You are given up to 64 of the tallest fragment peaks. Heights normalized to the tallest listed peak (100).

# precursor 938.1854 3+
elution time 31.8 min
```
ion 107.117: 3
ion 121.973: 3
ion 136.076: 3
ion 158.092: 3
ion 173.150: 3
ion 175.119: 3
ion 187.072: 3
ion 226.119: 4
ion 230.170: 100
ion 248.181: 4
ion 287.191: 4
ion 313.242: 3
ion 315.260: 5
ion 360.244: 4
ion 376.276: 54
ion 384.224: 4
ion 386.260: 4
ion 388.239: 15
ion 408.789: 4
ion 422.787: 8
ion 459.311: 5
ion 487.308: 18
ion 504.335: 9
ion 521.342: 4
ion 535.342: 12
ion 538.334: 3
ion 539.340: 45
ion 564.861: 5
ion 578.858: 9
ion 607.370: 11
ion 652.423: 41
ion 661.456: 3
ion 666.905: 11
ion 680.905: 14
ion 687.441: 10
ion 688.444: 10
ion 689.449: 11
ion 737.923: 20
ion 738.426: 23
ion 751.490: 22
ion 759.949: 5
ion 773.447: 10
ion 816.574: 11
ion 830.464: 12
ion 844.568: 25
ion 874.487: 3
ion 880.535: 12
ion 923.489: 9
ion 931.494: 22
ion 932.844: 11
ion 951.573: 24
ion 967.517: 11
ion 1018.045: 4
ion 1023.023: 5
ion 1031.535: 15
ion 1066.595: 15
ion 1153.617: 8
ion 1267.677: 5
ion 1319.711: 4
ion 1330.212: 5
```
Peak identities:
ion	m/z
y1	376.276
y2	539.340
y3	652.423
y4	751.490
y5	880.535
y6	951.573
y7	1066.595
y9	1267.677
b1	287.191
b2	388.239
b3	487.308
b4	844.568
b4 2+	422.787
b6 2+	535.342
b7 2+	578.858
b8 2+	607.370
b9 2+	680.905
b10 2+	737.923
b11 2+	773.447
b12 2+	830.464
b14 2+	931.494
b16 2+	1031.535
b16-NH3 2+	1023.023
a2	360.244
a3	459.311
a4	816.574
int DA	187.072
int PQ	226.119
imm. Y	136.076
intact tag	230.170
b10 2+ isotope	738.426
Possible peptides:
1. [TMT6plex]-GTVK[TMT6plex]PQSGFNANSDAEVLYK[TMT6plex], 0.99
Mods: a TMT 6/10/11-plex tag on the N-terminus, a TMT 6/10/11-plex tag on K4 and a TMT 6/10/11-plex tag on K20 | Molecular formula: C117[13C]12H205N28[15N]3O38 | Calculated monoisotopic mass: 2811.5375 Da | Matched intensity: 78% | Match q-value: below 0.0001 | Protein match: Annexin (anxa5b, Q803A1) | Protein positions: 5-24 | Taxon: Danio rerio | Observed mass: 2811.534 Da | Stretches of unproven order: P5-Q6

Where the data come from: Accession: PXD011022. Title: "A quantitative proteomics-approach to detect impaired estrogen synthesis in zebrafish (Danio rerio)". The sample was obtained from Danio rerio. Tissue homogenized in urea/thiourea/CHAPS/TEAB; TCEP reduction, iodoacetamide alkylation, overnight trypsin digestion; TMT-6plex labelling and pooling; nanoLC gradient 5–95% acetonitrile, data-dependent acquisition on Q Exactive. Sample details: material: testis; time: 21 days exposure. The digesting enzyme was trypsin. The instrument in this experiment was Q Exactive.